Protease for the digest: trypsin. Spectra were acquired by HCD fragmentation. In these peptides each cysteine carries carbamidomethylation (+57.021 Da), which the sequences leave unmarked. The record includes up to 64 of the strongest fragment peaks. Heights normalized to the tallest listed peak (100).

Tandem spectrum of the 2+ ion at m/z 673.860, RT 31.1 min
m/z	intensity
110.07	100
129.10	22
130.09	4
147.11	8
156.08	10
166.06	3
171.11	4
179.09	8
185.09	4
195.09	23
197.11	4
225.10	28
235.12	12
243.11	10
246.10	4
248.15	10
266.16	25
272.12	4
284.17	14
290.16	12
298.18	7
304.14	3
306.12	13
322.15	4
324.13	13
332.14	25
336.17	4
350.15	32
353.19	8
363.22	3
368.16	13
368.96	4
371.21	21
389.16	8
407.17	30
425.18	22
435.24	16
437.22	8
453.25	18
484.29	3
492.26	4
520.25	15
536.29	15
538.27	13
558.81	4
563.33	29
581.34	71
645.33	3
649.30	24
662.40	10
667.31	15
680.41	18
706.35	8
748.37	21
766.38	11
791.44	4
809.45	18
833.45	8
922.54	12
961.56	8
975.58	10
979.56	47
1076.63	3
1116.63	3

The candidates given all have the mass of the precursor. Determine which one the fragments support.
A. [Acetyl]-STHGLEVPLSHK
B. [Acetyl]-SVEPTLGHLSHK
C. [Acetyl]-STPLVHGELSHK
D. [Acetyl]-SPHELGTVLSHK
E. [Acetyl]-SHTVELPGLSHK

[Acetyl]-STHGLEVPLSHK, choice A. b and y ions matched to peaks: 16 for A, 5 for B, 6 for C, 4 for D and 6 for E.

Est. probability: 99%
Peak identities:
110.07 → imm H
581.34 → y5
979.56 → y9
350.15 → b3-H2O
407.17 → b4-H2O
563.33 → y5-H2O
225.10 → int. SH
266.16 → y2-H2O
649.30 → b6-H2O
195.09 → int. HG
129.10 → y1-H2O
425.18 → b4
371.21 → y3
748.37 → b7-H2O
680.41 → y6
809.45 → y7
435.24 → int. PLSH
520.25 → b5-H2O
667.31 → b6
284.17 → y2
368.16 → b3
538.27 → b5
922.54 → y8
766.38 → b7
662.40 → y6-H2O
147.11 → y1
353.19 → y3-H2O
961.56 → y9-H2O
437.22 → int. HGLE
298.18 → int. PLS
558.81 → y10²⁺
171.11 → int. GL
791.44 → y7-H2O
197.11 → int. SH-CO
130.09 → y1-NH3
484.29 → y4
1116.63 → y10